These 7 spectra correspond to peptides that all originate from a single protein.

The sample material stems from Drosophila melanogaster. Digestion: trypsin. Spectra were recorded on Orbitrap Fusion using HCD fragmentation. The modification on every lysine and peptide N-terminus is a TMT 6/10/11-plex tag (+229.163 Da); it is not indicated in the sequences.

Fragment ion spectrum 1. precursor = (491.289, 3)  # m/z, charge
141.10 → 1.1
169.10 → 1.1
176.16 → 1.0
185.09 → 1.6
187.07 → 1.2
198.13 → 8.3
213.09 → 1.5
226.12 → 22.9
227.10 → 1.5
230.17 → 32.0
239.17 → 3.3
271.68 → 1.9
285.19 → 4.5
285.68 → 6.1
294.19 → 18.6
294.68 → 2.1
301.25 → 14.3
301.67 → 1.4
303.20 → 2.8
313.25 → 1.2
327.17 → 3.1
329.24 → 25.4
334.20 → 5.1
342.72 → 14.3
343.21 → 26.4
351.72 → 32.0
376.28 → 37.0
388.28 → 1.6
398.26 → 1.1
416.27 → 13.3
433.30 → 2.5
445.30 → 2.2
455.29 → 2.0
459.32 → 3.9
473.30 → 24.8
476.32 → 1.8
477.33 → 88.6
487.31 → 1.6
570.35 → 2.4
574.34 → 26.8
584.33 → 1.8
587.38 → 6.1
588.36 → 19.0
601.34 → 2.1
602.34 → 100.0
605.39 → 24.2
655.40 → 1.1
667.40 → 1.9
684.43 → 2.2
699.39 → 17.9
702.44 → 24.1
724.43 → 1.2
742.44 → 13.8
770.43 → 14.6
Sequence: VSGEPAPQTK
Est. probability: 0.99
Peak assignments:
| m/z | ion |
|---|---|
| 141.10 | PA-CO internal |
| 169.10 | PA internal |
| 187.07 | GE internal |
| 198.13 | PQ-CO internal |
| 226.12 | PQ internal |
| 227.10 | EP internal |
| 230.17 | cleaved tag |
| 239.17 | y2^2 |
| 294.19 | y3-H2O^2 |
| 294.68 | y3-NH3^2 |
| 301.25 | a1 |
| 303.20 | y3^2 |
| 327.17 | PQT internal |
| 329.24 | b1 |
| 342.72 | y4-H2O^2 |
| 343.21 | y4-NH3^2 |
| 351.72 | y4^2 |
| 376.28 | y1 |
| 388.28 | a2 |
| 398.26 | b2-H2O |
| 416.27 | b2 |
| 445.30 | a3 |
| 455.29 | b3-H2O |
| 459.32 | y2-H2O |
| 473.30 | b3 |
| 477.33 | y2 |
| 574.34 | a4 |
| 584.33 | b4-H2O |
| 587.38 | y3-H2O |
| 588.36 | y3-NH3 |
| 602.34 | b4 |
| 605.39 | y3 |
| 684.43 | y4-H2O |
| 699.39 | b5 |
| 702.44 | y4 |
| 742.44 | a6 |
| 770.43 | b6 |

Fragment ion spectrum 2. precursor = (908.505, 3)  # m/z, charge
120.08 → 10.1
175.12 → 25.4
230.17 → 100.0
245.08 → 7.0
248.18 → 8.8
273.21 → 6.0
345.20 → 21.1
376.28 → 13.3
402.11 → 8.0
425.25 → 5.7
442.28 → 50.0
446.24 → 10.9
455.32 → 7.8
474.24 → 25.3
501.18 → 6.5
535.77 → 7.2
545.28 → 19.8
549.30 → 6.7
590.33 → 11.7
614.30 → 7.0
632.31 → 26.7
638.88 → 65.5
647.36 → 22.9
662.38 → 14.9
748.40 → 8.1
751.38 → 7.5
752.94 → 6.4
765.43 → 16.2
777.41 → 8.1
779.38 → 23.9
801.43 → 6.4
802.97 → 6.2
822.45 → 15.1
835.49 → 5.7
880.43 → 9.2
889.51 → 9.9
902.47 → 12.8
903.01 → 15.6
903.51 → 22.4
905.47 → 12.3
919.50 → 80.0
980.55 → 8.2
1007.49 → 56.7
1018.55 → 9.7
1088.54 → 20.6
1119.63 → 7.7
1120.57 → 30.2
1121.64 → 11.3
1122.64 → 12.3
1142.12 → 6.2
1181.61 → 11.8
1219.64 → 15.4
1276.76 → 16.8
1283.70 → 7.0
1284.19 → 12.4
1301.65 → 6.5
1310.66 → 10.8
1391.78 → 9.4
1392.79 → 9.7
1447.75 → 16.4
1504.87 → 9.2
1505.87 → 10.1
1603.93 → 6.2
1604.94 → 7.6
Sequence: DEASFEVIVLDKPGPPEGPLR
Est. probability: 0.99
Peak assignments:
| m/z | ion |
|---|---|
| 120.08 | immonium F |
| 175.12 | y1 |
| 230.17 | cleaved tag |
| 345.20 | b1 |
| 425.25 | y4-NH3 |
| 442.28 | y4 |
| 446.24 | a2 |
| 455.32 | KP internal |
| 474.24 | b2 |
| 545.28 | b3 |
| 614.30 | b4-H2O |
| 632.31 | b4 |
| 638.88 | y10^2 |
| 748.40 | y7-NH3 |
| 751.38 | a5 |
| 752.94 | y12^2 |
| 765.43 | y7 |
| 779.38 | b5 |
| 822.45 | y8 |
| 902.47 | y9-NH3 |
| 903.01 | b12^2 |
| 903.51 | b12^2 isotope |
| 919.50 | y9 |
| 1007.49 | b7 |
| 1120.57 | b8 |
| 1219.64 | b9 |
| 1276.76 | y10 |
| 1391.78 | y11 |
| 1392.79 | y11 isotope |
| 1447.75 | b11 |
| 1504.87 | y12 |
| 1505.87 | y12 isotope |
| 1603.93 | y13 |
| 1604.94 | y13 isotope |
Further peaks fit a co-eluting peptide: ATSTGPGTADVNIEYIQDLSSLSR (3+, m/z 908.80): y5 549.30, b4 590.33, b5 647.36, y6 662.38, y7 777.41, b7 801.43, y8 905.47, y9 1018.55, b10 1088.54, y10 1181.61, b12 1301.65, y11 1310.66

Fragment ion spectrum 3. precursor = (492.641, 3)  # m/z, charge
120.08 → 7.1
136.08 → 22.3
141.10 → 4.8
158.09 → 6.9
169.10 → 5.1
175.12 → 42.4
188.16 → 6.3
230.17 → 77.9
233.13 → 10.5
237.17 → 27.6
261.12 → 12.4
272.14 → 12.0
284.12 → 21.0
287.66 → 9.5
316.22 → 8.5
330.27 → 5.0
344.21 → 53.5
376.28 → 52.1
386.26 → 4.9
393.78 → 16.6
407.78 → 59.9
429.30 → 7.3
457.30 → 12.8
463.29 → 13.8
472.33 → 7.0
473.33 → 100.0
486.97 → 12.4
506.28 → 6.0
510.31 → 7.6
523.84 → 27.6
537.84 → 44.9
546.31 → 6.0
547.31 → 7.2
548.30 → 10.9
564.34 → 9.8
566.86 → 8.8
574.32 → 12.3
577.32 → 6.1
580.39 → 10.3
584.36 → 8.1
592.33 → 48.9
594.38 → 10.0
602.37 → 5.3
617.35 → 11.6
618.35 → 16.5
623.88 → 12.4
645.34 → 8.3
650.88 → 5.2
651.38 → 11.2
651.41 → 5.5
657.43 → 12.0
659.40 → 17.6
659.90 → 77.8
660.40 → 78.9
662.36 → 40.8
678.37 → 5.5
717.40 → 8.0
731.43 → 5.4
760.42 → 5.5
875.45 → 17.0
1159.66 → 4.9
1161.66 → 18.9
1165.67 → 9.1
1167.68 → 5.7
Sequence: NLKPYINR
Est. probability: 0.99
Peak assignments:
| m/z | ion |
|---|---|
| 136.08 | immonium Y |
| 158.09 | y1-NH3 |
| 175.12 | y1 |
| 230.17 | cleaved tag |
| 272.14 | y2-NH3 |
| 316.22 | a1 |
| 344.21 | b1 |
| 407.78 | b3^2 |
| 429.30 | a2 |
| 457.30 | b2 |
| 486.97 | parent-NH3^3 |
| 510.31 | y6^2 |
| 537.84 | b5^2 |
| 566.86 | y7^2 |
| 594.38 | b6^2 |
| 645.34 | y5-NH3 |
| 651.41 | b7^2 |
| 662.36 | y5 |

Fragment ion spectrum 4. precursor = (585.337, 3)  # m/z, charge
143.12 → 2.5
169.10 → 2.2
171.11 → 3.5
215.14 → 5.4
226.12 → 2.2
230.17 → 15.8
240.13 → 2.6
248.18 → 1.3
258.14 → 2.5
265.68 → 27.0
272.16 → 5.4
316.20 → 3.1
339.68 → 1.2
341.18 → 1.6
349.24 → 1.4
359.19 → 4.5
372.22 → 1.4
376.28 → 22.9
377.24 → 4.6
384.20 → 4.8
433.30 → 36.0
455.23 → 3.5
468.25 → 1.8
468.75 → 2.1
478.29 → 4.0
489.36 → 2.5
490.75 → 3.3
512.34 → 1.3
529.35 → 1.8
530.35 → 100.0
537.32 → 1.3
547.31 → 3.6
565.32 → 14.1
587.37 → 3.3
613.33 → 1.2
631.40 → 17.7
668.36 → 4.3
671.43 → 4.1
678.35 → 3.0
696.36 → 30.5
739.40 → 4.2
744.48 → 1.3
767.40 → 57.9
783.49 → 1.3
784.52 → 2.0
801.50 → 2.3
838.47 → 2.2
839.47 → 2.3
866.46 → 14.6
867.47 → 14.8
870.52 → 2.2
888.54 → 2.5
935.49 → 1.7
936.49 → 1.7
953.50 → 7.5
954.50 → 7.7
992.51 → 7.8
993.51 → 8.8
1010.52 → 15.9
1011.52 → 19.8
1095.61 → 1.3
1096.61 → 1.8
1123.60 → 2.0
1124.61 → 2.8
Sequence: FTSMAVSGLTPGK
Est. probability: 0.99
Peak assignments:
| m/z | ion |
|---|---|
| 143.12 | AV-CO internal |
| 171.11 | AV internal |
| 215.14 | LT internal |
| 230.17 | cleaved tag |
| 240.13 | AVS-H2O internal |
| 258.14 | AVS internal |
| 265.68 | y3^2 |
| 272.16 | GLT internal |
| 316.20 | y4^2 |
| 349.24 | a1 |
| 359.19 | SGLT internal |
| 376.28 | y1 |
| 377.24 | b1 |
| 433.30 | y2 |
| 478.29 | b2 |
| 512.34 | y3-H2O |
| 530.35 | y3 |
| 537.32 | a3 |
| 547.31 | b3-H2O |
| 565.32 | b3 |
| 631.40 | y4 |
| 668.36 | a4 |
| 678.35 | b4-H2O |
| 696.36 | b4 |
| 739.40 | a5 |
| 744.48 | y5 |
| 767.40 | b5 |
| 783.49 | y6-H2O |
| 801.50 | y6 |
| 838.47 | a6 |
| 839.47 | a6 isotope |
| 866.46 | b6 |
| 867.47 | b6 isotope |
| 870.52 | y7-H2O |
| 888.54 | y7 |
| 935.49 | b7-H2O |
| 936.49 | b7-H2O isotope |
| 953.50 | b7 |
| 954.50 | b7 isotope |
| 992.51 | b8-H2O |
| 993.51 | b8-H2O isotope |
| 1010.52 | b8 |
| 1011.52 | b8 isotope |
| 1095.61 | a9 |
| 1096.61 | a9 isotope |
| 1123.60 | b9 |

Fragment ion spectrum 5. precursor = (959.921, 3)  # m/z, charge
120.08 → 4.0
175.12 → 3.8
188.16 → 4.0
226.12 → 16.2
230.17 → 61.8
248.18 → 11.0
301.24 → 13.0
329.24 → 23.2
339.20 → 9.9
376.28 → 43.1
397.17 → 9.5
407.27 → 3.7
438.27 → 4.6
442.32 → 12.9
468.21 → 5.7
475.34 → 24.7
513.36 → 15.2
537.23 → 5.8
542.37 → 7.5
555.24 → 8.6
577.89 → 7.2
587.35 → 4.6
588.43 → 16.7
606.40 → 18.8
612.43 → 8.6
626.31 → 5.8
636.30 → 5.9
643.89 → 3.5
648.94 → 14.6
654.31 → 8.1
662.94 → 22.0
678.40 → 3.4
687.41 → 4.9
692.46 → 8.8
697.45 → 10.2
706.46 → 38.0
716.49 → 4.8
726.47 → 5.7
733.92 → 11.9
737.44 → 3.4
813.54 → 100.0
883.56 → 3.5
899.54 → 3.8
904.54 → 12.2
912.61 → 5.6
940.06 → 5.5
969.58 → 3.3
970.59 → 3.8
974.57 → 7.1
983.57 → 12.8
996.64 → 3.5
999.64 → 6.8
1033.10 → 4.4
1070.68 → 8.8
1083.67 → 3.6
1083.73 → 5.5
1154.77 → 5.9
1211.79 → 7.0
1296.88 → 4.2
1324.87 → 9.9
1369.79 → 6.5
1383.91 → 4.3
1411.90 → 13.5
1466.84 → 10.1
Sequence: VIAVNKAGLSPPSDASVPQIVK
Est. probability: 0.99
Peak assignments:
| m/z | ion |
|---|---|
| 226.12 | PQ internal |
| 230.17 | cleaved tag |
| 301.24 | a1 |
| 329.24 | b1 |
| 339.20 | PQI internal |
| 376.28 | y1 |
| 397.17 | PPSD internal |
| 407.27 | y5^2 |
| 438.27 | VPQI internal |
| 442.32 | b2 |
| 468.21 | PPSDA internal |
| 475.34 | y2 |
| 513.36 | b3 |
| 542.37 | b6^2 |
| 555.24 | PPSDAS internal |
| 577.89 | b7^2 |
| 588.43 | y3 |
| 606.40 | b8^2 |
| 612.43 | b4 |
| 662.94 | b9^2 |
| 697.45 | b10-H2O^2 |
| 706.46 | b10^2 |
| 716.49 | y4 |
| 726.47 | b5 |
| 733.92 | y12^2 |
| 813.54 | y5 |
| 904.54 | b14^2 |
| 912.61 | y6 |
| 940.06 | b15^2 |
| 974.57 | b16-H2O^2 |
| 983.57 | b16^2 |
| 999.64 | y7 |
| 1033.10 | b17^2 |
| 1070.68 | y8 |
| 1083.73 | b6 |
| 1154.77 | b7 |
| 1211.79 | b8 |
| 1296.88 | a9 |
| 1324.87 | b9 |
| 1369.79 | y11 |
| 1383.91 | a10 |
| 1411.90 | b10 |
| 1466.84 | y12 |

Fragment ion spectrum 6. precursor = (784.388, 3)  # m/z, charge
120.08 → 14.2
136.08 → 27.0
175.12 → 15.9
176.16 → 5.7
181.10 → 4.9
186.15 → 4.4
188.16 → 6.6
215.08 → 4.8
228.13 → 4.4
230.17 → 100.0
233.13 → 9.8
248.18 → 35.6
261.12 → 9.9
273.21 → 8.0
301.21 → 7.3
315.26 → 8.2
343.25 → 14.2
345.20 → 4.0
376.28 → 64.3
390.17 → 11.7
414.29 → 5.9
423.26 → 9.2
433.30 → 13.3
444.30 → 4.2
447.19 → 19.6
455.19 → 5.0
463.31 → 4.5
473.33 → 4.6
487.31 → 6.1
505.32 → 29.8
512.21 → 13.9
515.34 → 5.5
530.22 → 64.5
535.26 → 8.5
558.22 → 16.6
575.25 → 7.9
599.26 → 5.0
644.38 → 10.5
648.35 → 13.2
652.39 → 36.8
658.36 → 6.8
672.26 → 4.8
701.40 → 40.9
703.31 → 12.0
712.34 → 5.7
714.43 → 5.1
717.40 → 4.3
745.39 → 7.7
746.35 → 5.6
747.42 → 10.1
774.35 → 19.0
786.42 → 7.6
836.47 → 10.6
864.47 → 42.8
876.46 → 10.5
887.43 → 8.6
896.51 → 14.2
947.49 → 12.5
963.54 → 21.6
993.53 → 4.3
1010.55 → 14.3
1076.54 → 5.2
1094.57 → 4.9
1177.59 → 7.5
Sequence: ITAEGYVM(ox)TEAEVINYM(ox)R
Est. probability: 0.99
Peak assignments:
| m/z | ion |
|---|---|
| 136.08 | immonium Y |
| 175.12 | y1 |
| 230.17 | cleaved tag |
| 315.26 | a1 |
| 343.25 | b1 |
| 444.30 | b2 |
| 515.34 | b3 |
| 535.26 | y4-CH4SO |
| 599.26 | y4 |
| 644.38 | b4 |
| 648.35 | y5-CH4SO |
| 701.40 | b5 |
| 712.34 | y5 |
| 747.42 | y6-CH4SO |
| 836.47 | a6 |
| 864.47 | b6 |
| 876.46 | y7-CH4SO |
| 947.49 | y8-CH4SO |
| 963.54 | b7 |
| 1076.54 | y9-CH4SO |
| 1177.59 | y10-CH4SO |

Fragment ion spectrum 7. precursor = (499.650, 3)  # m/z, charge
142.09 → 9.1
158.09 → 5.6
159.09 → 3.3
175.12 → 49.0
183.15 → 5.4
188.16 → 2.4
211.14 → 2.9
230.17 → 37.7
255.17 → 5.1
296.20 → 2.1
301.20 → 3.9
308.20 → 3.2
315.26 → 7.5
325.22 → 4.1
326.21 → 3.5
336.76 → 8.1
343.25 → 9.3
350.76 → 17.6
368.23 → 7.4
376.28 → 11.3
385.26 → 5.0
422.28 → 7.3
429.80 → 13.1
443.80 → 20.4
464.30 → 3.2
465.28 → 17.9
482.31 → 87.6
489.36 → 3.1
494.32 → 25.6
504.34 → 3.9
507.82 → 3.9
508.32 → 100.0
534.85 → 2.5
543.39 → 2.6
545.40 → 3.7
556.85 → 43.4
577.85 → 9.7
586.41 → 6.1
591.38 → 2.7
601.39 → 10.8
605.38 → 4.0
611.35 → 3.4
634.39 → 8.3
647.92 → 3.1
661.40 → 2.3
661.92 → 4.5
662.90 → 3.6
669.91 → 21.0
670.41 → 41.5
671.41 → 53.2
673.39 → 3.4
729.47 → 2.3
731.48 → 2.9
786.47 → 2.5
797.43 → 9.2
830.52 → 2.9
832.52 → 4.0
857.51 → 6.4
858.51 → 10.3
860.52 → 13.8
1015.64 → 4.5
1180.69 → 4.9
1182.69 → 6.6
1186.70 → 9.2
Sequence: LKWEPPIR
Est. probability: 0.99
Peak assignments:
| m/z | ion |
|---|---|
| 158.09 | y1-NH3 |
| 159.09 | immonium W |
| 175.12 | y1 |
| 183.15 | PI-CO internal |
| 211.14 | PI internal |
| 230.17 | cleaved tag |
| 308.20 | PPI internal |
| 315.26 | a1 |
| 343.25 | b1 |
| 350.76 | b2^2 |
| 368.23 | y3-NH3 |
| 385.26 | y3 |
| 443.80 | b3^2 |
| 464.30 | y4-H2O |
| 465.28 | y4-NH3 |
| 482.31 | y4 |
| 508.32 | b4^2 |
| 556.85 | b5^2 |
| 577.85 | y7^2 |
| 605.38 | b6^2 |
| 611.35 | y5 |
| 661.92 | b7^2 |
| 673.39 | KWE internal |
| 797.43 | y6 |
| 1015.64 | b4 |

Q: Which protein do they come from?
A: Bent, isoform F (bt, D1YSG0).